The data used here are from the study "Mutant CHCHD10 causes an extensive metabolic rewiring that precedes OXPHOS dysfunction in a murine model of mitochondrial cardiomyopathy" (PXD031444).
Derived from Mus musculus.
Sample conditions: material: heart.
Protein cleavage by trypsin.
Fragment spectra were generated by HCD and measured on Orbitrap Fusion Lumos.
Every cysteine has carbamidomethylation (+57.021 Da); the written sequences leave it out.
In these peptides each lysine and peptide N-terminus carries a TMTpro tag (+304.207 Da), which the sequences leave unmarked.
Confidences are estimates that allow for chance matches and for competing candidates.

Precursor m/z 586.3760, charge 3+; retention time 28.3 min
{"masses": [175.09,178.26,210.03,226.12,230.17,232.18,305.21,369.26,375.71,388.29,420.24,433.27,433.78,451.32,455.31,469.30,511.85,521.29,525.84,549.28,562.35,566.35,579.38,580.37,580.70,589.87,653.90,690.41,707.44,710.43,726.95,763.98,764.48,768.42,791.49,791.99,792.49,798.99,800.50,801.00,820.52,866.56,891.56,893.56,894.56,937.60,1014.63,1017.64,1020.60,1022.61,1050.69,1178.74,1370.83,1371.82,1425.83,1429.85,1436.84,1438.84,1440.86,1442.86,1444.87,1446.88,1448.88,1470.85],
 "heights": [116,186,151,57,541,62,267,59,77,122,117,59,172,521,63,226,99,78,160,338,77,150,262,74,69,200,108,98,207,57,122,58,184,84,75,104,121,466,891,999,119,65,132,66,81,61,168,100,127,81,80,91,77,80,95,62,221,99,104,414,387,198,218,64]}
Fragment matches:
| m/z | ion |
|---|---|
| 305.21 | whole tag |
| 369.26 | b1^2+ |
| 433.78 | b2^2+ |
| 451.32 | y1 |
| 469.30 | b3^2+ |
| 525.84 | b4^2+ |
| 562.35 | y2-17 |
| 579.38 | y2 |
| 580.37 | p-18^3+ |
| 580.70 | p-17^3+ |
| 589.87 | b5^2+ |
| 653.90 | b6^2+ |
| 690.41 | y3-17 |
| 707.44 | y3 |
| 820.52 | y4 |
| 866.56 | b2 |
| 891.56 | y5 |
| 937.60 | b3 |
| 1020.60 | y6 |
| 1050.69 | b4 |
| 1178.74 | b5 |
Possible sequences:
1) KEALQQK, near certain, 99%
Chemical formula: C60[13C]21H140N14[15N]6O21
Calculated monoisotopic mass: 1756.1029 Da
Precursor error: +1.9 ppm
Intensity explained: 29%
Bonds covered: 6 of 6
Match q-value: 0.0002
Organism: Mus musculus
Observed mass: 1756.106 Da
Residues the ladder does not order: none